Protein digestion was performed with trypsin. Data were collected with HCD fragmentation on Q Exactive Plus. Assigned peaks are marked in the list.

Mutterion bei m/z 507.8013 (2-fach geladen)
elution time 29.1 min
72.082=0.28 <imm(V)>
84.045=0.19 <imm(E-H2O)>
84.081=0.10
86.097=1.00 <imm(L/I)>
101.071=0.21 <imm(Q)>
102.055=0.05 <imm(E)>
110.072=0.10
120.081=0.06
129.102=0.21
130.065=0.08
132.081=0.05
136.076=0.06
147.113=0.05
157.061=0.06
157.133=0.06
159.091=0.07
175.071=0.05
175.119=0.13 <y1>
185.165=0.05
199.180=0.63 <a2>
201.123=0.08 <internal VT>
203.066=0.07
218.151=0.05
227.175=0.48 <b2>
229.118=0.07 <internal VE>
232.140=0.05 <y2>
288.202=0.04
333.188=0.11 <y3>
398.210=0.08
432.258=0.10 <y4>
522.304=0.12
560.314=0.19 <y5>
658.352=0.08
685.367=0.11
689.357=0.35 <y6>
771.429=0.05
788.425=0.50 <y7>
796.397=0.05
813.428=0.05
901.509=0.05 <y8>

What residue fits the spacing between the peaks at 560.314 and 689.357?
The distance between the peaks is 129.043, which fits the residue mass of glutamate (E), 129.043.

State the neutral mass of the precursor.
1013.588 Da, the result of (m/z minus 1.00728) times 2.

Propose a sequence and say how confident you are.
LLVEQVTGR
Certainty: confident
Lower-ranked matches: n/a

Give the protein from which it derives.
Malonyl CoA-acyl carrier protein transacylase (CCNA_01746, A0A0H3C853), residues 249 to 257.

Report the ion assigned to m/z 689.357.
That peak, m/z 689.357, is y6: the last 6 residues (EQVTGR), charge 1+.

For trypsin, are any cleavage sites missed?
No, none.